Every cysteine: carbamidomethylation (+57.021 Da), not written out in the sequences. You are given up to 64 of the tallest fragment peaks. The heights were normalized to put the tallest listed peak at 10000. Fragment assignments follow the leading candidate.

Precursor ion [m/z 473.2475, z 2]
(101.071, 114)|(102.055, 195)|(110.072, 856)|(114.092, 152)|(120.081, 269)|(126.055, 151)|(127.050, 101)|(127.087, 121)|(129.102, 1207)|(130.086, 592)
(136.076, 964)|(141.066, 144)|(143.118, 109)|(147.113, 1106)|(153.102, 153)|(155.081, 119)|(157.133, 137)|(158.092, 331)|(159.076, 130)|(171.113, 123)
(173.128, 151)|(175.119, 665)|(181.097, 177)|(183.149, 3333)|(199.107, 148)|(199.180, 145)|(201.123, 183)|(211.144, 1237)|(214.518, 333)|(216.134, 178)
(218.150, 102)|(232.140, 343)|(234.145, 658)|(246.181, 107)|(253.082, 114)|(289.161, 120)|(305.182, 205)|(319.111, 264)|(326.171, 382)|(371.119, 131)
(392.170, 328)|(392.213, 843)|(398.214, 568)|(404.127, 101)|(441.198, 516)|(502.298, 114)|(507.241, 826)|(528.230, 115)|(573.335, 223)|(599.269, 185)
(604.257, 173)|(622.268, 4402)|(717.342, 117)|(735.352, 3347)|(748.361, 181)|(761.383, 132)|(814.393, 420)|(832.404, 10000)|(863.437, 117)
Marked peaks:
ion	m/z
y8	832.40
y6	622.27
y7	735.35
a2	183.15
b2	211.14
y1-H2O	129.10
y1	147.11
y4	392.21
y5	507.24
y2	234.15
y1-NH3	130.09
internal PIDD	441.20
y8-H2O	814.39
internal PID	326.17
y3	305.18
internal PIDDSA	599.27
y2-H2O	216.13
y6-H2O	604.26
internal SA-H2O	141.07
internal SA	159.08
y7-H2O	717.34
internal PIDDS	528.23
Interpretation: IPIDDSASK - 99%
Modifications: none | Monoisotopic mass: 944.4815 Da | Precursor mass error: -1.1 ppm | Intensity explained: 78% | Observed mass: 944.480 Da | Stretches of unproven order: none

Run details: The sample originates from Nicotiana benthamiana. Conditions of this sample: material: leaf; extract: streptavidin-enriched biotinylated proteins; treatment: biotin labelling; method: Q Exactive HF, top7; pooled peak list. The protein sample was treated with trypsin for digestion. Fragment peaks have been charge-reduced to 1+ wherever their charge could be determined.